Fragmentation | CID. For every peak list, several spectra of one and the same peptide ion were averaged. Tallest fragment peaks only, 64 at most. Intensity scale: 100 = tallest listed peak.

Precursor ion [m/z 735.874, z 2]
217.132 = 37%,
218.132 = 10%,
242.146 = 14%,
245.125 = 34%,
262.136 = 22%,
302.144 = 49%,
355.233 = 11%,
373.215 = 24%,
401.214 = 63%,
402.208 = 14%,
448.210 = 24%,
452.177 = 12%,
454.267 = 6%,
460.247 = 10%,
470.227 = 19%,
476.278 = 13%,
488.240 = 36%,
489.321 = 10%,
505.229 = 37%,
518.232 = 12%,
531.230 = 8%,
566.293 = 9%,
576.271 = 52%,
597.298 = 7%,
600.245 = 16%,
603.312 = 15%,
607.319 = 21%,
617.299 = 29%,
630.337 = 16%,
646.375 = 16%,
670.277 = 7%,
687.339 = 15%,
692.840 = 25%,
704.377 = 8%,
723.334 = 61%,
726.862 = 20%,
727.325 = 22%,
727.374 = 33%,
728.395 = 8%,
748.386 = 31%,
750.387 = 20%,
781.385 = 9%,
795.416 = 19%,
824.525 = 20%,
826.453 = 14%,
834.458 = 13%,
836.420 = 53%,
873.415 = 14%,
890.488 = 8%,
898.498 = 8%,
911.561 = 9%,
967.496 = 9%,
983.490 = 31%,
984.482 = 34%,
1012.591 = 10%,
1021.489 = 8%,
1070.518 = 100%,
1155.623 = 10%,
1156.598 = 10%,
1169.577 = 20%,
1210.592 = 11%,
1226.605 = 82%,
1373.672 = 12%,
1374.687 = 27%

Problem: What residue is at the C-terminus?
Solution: Lysine, symbol K.

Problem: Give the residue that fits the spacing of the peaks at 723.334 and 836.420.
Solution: With a residue mass of 113.084, leucine or isoleucine (L/I) matches the gap of 113.086.

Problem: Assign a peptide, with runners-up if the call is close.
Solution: PFGVSFLFAGWDK, 99%

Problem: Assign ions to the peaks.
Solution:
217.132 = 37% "a2",
218.132 = 10% "a2+i",
242.146 = 14% "unknown",
245.125 = 34% "b2",
262.136 = 22% "y2",
302.144 = 49% "b3",
355.233 = 11% "unknown",
373.215 = 24% "a4",
401.214 = 63% "b4",
402.208 = 14% "unknown",
448.210 = 24% "y3",
452.177 = 12% "unknown",
454.267 = 6% "unknown",
460.247 = 10% "a5",
470.227 = 19% "b5-H2O",
476.278 = 13% "unknown",
488.240 = 36% "b5",
489.321 = 10% "unknown",
505.229 = 37% "y4",
518.232 = 12% "unknown",
531.230 = 8% "unknown",
566.293 = 9% "unknown",
576.271 = 52% "y5",
597.298 = 7% "unknown",
600.245 = 16% "unknown",
603.312 = 15% "unknown",
607.319 = 21% "unknown",
617.299 = 29% "b6-H2O",
630.337 = 16% "unknown",
646.375 = 16% "unknown",
670.277 = 7% "unknown",
687.339 = 15% "y12^2",
692.840 = 25% "unknown",
704.377 = 8% "unknown",
723.334 = 61% "y6",
726.862 = 20% "p-H2O^2",
727.325 = 22% "unknown",
727.374 = 33% "p-H2O^2+i",
728.395 = 8% "unknown",
748.386 = 31% "b7",
750.387 = 20% "unknown",
781.385 = 9% "unknown",
795.416 = 19% "unknown",
824.525 = 20% "unknown",
826.453 = 14% "unknown",
834.458 = 13% "unknown",
836.420 = 53% "y7",
873.415 = 14% "unknown",
890.488 = 8% "unknown",
898.498 = 8% "unknown",
911.561 = 9% "unknown",
967.496 = 9% "unknown",
983.490 = 31% "y8",
984.482 = 34% "y8+i",
1012.591 = 10% "unknown",
1021.489 = 8% "unknown",
1070.518 = 100% "y9",
1155.623 = 10% "unknown",
1156.598 = 10% "unknown",
1169.577 = 20% "y10",
1210.592 = 11% "unknown",
1226.605 = 82% "y11",
1373.672 = 12% "y12",
1374.687 = 27% "unknown"

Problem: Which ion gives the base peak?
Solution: m/z 1070.518 is y9: the last 9 residues (SFLFAGWDK), charge 1+.